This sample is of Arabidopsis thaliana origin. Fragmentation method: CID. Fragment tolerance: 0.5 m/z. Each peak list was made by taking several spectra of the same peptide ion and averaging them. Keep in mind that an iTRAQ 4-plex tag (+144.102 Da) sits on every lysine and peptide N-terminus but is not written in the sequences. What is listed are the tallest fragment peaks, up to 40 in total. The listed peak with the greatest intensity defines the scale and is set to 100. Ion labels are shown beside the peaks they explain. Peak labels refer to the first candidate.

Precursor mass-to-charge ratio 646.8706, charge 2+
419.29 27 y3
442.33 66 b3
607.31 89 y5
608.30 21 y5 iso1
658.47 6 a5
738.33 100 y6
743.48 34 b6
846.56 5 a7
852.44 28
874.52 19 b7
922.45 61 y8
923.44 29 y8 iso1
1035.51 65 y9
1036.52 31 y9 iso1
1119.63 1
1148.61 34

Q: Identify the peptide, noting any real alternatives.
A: LLALMGMPFR 99%